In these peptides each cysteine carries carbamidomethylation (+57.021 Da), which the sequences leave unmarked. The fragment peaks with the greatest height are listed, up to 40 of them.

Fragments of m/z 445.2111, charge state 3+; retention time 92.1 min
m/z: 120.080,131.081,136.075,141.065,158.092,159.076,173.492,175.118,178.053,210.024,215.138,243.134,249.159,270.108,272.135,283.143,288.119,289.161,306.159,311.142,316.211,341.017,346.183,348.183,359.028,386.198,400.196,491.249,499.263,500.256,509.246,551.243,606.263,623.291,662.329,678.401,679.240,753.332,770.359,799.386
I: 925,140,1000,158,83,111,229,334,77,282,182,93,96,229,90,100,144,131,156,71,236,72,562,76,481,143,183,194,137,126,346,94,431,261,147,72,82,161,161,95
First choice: GTELYFNYGNR 99%
Mods: none
Formula: C60H84N16O19
Calculated monoisotopic mass: 1332.6099 Da
Mass error: +1.2 ppm
Share of listed intensity explained: 64%
Backbone bonds with an ion: 8 of 10
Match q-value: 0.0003
Observed mass: 1332.611 Da
Stretches of unproven order: G1-T2, L4-Y5
Labelled peaks: immonium F 120.080; a2 131.081; immonium Y 136.075; b2-18 141.065; y1-17 158.092; b2 159.076; y1 175.118; int EL-28 215.138; int EL 243.134; b3-18 270.108; y2-17 272.135; b3 288.119; y2 289.161; y3 346.183; y4 509.246; y5-17 606.263; y5 623.291; y6-17 753.332; y6 770.359
Another precursor seems to contribute: NRLDYHISVQNMMR (4+), giving y2 306.159; b4 499.263; y4 551.243; b5 662.329; b6 799.386

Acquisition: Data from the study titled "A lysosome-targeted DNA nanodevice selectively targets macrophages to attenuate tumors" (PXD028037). The analysed material came from Mus musculus. Digestion protease: trypsin. MS/MS on Orbitrap Fusion Lumos, fragmentation by HCD.